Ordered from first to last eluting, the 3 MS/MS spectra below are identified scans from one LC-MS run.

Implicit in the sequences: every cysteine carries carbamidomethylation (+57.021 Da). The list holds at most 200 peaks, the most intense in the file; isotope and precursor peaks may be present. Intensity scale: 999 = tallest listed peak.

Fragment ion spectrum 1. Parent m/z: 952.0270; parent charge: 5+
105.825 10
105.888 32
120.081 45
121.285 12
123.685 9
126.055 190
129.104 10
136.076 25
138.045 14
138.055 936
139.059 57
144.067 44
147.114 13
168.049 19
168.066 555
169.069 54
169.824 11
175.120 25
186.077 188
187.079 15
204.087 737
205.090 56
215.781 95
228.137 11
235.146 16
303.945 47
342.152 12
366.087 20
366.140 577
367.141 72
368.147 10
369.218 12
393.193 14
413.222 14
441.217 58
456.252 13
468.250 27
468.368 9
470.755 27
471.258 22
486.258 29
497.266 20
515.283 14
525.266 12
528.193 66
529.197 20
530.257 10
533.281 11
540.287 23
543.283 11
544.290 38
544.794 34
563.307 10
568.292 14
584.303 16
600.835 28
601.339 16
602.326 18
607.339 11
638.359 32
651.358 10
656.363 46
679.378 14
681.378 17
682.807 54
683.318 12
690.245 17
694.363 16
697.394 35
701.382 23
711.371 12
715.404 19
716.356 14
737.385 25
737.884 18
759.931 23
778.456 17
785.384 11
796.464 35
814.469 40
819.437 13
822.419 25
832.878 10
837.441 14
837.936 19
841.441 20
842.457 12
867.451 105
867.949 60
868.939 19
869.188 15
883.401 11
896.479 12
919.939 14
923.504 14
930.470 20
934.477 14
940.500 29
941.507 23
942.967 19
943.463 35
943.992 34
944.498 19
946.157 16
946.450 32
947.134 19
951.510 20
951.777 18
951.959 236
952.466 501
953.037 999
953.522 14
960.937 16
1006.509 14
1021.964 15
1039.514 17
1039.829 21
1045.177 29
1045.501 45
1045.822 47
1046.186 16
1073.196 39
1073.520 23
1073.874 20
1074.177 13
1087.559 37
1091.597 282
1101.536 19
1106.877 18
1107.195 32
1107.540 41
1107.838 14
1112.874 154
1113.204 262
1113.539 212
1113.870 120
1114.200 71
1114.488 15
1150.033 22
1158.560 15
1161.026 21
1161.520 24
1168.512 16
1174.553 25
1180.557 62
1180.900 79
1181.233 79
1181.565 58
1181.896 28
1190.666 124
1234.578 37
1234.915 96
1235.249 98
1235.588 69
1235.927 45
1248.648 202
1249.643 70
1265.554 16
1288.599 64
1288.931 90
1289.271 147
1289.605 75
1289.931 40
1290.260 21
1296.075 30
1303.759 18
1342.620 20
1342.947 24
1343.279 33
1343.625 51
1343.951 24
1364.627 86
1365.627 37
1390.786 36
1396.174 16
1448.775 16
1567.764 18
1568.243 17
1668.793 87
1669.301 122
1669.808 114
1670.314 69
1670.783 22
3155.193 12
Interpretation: RHAELSFVFLTDGVTGN[Glycan:HexNAc4Hex5]DSLEESVHSMR (0.90)
Ions assigned: 138.055 oxonium HexNAc fragment, 204.087 oxonium HexNAc, 366.140 oxonium HexHexNAc, 168.066 oxonium HexNAc-2H2O, 1113.204 Y1+++ 13C, 1113.539 Y1+++ 13C2, 186.077 oxonium HexNAc-H2O, 1112.874 Y1+++, 1289.271 Y4+++ 13C2, 1669.301 Y1++ 13C, 1113.870 Y1+++ 13C3, 1669.808 Y1++ 13C2, 1235.249 Y3+++ 13C2, 1234.915 Y3+++ 13C, 1288.931 Y4+++ 13C, 1668.793 Y1++, 1180.900 Y2+++ 13C, 1181.233 Y2+++ 13C2, 1289.605 Y4+++ 13C3, 367.141 oxonium HexHexNAc 13C, 1235.588 Y3+++ 13C3, 1670.314 Y1++ 13C3, 528.193 oxonium Hex2HexNAc, 1288.599 Y4+++, 1180.557 Y2+++, 1181.565 Y2+++ 13C3, 139.059 oxonium HexNAc fragment 13C, 205.090 oxonium HexNAc 13C, 169.069 oxonium HexNAc-2H2O 13C, 1343.625 Y5+++ 13C3, 120.081 Imm-F, 144.067 oxonium HexNAc fragment, 544.290 b9++, 1087.559 b9, 1234.578 Y3+++, 943.463 b26+++, 544.794 b9++ 13C, 1343.279 Y5+++ 13C2, 940.500 b8, 1045.177 Y0+++, 600.835 b10++, 470.755 b8++, 175.120 y1, 737.385 b13++, 1174.553 y10, 1342.947 Y5+++ 13C, 941.507 b8 13C, 471.258 b8++ 13C, 1342.620 Y5+++, 841.441 b7, 529.197 oxonium Hex2HexNAc 13C, 737.884 b13++ 13C, 694.363 b6, 601.339 b10++ 13C, 187.079 oxonium HexNAc-H2O 13C, 393.193 y3, 368.147 oxonium HexHexNAc 13C2

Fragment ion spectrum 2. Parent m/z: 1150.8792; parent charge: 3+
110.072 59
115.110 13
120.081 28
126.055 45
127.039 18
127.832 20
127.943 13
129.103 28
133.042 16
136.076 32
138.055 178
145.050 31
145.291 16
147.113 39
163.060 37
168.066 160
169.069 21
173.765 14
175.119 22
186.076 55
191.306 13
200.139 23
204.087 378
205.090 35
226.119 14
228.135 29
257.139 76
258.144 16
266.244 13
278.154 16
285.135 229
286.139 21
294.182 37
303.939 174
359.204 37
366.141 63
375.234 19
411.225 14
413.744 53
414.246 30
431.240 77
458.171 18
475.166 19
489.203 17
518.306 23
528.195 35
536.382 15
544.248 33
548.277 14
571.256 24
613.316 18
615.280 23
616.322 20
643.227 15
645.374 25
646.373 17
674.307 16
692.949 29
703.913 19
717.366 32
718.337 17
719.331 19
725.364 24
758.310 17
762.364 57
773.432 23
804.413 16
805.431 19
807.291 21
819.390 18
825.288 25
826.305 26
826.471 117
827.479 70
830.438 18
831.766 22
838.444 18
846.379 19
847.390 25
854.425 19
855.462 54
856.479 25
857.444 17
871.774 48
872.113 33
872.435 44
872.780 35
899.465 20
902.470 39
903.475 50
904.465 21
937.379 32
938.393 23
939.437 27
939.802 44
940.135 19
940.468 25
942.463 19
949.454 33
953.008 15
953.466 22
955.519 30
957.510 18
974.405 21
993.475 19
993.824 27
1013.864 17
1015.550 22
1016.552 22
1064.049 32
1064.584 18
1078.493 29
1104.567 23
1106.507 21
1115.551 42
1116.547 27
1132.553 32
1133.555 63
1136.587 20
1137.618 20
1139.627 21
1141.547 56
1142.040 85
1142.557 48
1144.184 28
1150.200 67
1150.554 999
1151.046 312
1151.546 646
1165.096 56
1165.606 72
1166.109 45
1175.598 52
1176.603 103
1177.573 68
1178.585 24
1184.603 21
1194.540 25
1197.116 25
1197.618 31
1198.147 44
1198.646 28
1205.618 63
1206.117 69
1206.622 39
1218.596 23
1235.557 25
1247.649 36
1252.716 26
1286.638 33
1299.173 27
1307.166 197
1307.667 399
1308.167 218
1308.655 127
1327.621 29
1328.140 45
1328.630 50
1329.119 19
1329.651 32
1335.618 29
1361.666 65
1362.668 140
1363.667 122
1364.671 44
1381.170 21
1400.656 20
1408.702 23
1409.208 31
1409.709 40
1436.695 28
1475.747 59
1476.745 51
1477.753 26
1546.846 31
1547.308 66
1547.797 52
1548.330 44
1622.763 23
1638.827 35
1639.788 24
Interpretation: HFPTELLDSLALENLTANFHK, glycosylated (about 1038 Da of glycan, composition uncertain), taking the precursor as the M+2 isotope peak (0.90)
Ions assigned: 1307.667 Y1++ 13C, 204.087 oxonium HexNAc, 285.135 b2, 1308.167 Y1++ 13C2, 1307.166 Y1++, 138.055 oxonium HexNAc fragment, 168.066 oxonium HexNAc-2H2O, 431.240 y3, 257.139 a2, 1206.117 Y0++ 13C, 366.141 oxonium HexHexNAc, 1205.618 Y0++, 110.072 Imm-H, 186.076 oxonium HexNAc-H2O, 871.774 Y1+++, 1409.709 Y2++ 13C2, 147.113 y1, 1206.622 Y0++ 13C2, 528.195 oxonium Hex2HexNAc, 205.090 oxonium HexNAc 13C, 872.113 Y1+++ 13C, 1132.553 b20++, 1064.049 b19++, 717.366 y6, 1409.208 Y2++ 13C, 955.519 y17-H2O++, 120.081 Imm-F, 129.103 y1-H2O, 725.364 b6, 1408.702 Y2++, 953.466 b8, 286.139 b2 13C, 169.069 oxonium HexNAc-2H2O 13C, 258.144 a2 13C

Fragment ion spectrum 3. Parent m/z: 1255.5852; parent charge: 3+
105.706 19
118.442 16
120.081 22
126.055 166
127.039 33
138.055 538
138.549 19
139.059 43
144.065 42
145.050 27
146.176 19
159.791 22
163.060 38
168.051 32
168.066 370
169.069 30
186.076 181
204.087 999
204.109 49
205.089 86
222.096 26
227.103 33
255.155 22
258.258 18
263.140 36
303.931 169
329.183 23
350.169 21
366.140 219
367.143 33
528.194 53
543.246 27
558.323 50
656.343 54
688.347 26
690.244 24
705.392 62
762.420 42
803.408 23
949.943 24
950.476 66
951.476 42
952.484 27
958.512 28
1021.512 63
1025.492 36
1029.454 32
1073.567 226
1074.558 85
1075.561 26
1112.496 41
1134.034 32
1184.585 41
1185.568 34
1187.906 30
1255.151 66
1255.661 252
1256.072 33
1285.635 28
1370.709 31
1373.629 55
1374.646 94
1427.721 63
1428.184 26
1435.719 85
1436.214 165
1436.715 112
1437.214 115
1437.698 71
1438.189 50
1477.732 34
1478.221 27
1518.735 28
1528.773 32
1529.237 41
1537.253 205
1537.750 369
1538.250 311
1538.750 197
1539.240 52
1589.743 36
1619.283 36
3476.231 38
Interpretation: TKTQVFGPVDPTVN[Glycan:HexNAc2Hex3]TTYAFFNTFFK selected as M+2 (0.90)
Ions assigned: 204.087 oxonium HexNAc, 138.055 oxonium HexNAc fragment, 168.066 oxonium HexNAc-2H2O, 1537.750 Y1++ 13C, 1538.250 Y1++ 13C2, 1073.567 b10, 366.140 oxonium HexHexNAc, 1537.253 Y1++, 1538.750 Y1++ 13C3, 186.076 oxonium HexNAc-H2O, 1436.214 Y0++ 13C, 1437.214 Y0++ 13C3, 1436.715 Y0++ 13C2, 205.089 oxonium HexNAc 13C, 1435.719 Y0++, 950.476 y7, 1021.512 y8, 705.392 b6, 656.343 y5, 528.194 oxonium Hex2HexNAc, 558.323 b5, 139.059 oxonium HexNAc fragment 13C, 762.420 b7, 144.065 oxonium HexNAc fragment, 951.476 y7 13C, 1184.585 y9, 263.140 y4-NH3++, 367.143 oxonium HexHexNAc 13C, 1370.709 b13, 169.069 oxonium HexNAc-2H2O 13C, 1285.635 y10, 952.484 y7 13C2, 803.408 y6, 329.183 internal TQV, 120.081 Imm-F

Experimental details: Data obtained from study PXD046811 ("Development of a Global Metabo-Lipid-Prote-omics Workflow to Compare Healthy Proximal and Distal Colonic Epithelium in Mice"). In terms of species, the sample is from Mus musculus. Proximal and distal colonic epithelium of healthy wild-type mice were compared using a combined metabolomics, lipidomics and proteomics workflow. Each colon region was sampled from four mice in three biopsies each. The proteomics data are label-free. Sample conditions: genotype: wild type; health: healthy. The proteins were cleaved with trypsin. Measured on Q Exactive HF-X (HCD).